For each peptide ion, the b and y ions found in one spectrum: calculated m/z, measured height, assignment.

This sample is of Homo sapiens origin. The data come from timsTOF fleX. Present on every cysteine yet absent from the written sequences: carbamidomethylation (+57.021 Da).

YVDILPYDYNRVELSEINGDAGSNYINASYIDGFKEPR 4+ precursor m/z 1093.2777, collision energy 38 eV
<peaks>
378.166  46 <b3>
401.214  12 <y3>
491.250  64 <b4>
604.334  43 <b5>
641.825  58 <y11(2+)>
920.959  100 <b15(2+)>
965.968  55 <y17(2+)>
985.481  83 <b16(2+)>
1059.000  55 <y19(2+)>
1087.511  23 <y20(2+)>
1099.044  72 <b18(2+)>
1201.075  66 <y22(2+)>
1220.587  32 <b21(2+)>
1256.583  100 <b10>
1265.596  24 <y23(2+)>
1282.643  40 <y11>
1292.614  72 <b23(2+)>
</peaks>

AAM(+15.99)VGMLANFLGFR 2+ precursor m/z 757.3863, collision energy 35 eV
<peaks>
290.117  100 <b3>
322.187  45 <y2>
379.209  53 <y3>
389.185  49 <b4>
446.207  85 <b5>
492.293  47 <y4>
577.247  84 <b6>
639.361  21 <y5>
690.331  63 <b7>
753.404  82 <y6>
761.368  46 <b8>
824.441  84 <y7>
875.411  33 <b9>
937.525  45 <y8>
1022.480  22 <b10>
1068.566  47 <y9>
1125.587  55 <y10>
1135.564  43 <b11>
1224.656  34 <y11>
1339.654  29 <b13>
</peaks>

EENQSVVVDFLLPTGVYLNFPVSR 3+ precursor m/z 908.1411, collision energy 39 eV
<peaks>
458.272  27 <y4>
498.269  32 <y8(2+)>
501.194  31 <b4>
605.341  29 <y5>
675.364  100 <y12(2+)>
687.294  6 <b6>
719.383  24 <y6>
731.906  21 <y13(2+)>
786.363  23 <b7>
832.468  11 <y7>
885.431  22 <b8>
995.531  50 <y8>
1000.458  38 <b9>
1094.599  14 <y9>
1147.527  12 <b10>
1151.621  10 <y10>
1232.665  32 <y22(2+)>
1260.611  8 <b11>
1349.721  25 <y12>
1373.695  25 <b12>
</peaks>